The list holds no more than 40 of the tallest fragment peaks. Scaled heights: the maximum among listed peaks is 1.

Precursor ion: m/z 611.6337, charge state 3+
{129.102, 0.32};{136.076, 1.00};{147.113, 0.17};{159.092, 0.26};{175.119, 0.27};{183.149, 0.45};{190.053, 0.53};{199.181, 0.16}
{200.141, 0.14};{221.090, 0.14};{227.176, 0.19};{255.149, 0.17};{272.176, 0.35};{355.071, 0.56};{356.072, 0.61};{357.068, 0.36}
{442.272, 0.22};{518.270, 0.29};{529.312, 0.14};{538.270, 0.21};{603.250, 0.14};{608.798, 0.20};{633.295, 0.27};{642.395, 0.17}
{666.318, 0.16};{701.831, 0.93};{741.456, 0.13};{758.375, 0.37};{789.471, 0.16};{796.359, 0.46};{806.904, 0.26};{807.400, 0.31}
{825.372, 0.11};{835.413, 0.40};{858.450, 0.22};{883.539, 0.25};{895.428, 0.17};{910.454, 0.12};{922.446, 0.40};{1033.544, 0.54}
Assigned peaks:
mz,ion
175.119,y(1) +R
518.270,y(4) +QQS
633.295,y(5) +D
796.359,y(6) +Y
895.428,y(7) +V
666.318,y(11)^2
701.831,y(12)^2 +A
758.375,y(13)^2 +I
806.904,y(14)^2 +P
538.270,y(14)^3
835.413,y(15)^2 +G
221.090,b(2) +YG
825.372,b(8)
136.076,imm(Y)
807.400,y(14)^2 M+1
Top hit: YGPIADVSIVYDQQSR with a sodium ion in place of a proton (+21.982 Da) (unlocalised)
Estimated probability: 90%
Next best: none found
Protein match: Transformer-2 protein homolog beta (TRA2B, P62995) | Location: 141-156 | Taxon: Homo sapiens

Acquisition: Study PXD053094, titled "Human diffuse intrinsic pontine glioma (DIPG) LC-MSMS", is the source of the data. The sample was sourced from Homo sapiens. Sample conditions: material: anti-Flag immunoprecipitate from whole-cell lysate; extract: Flag affinity pull-down, SDS-PAGE gel bands. The proteins were cleaved with trypsin. MS/MS on Q Exactive HF, fragmentation by HCD.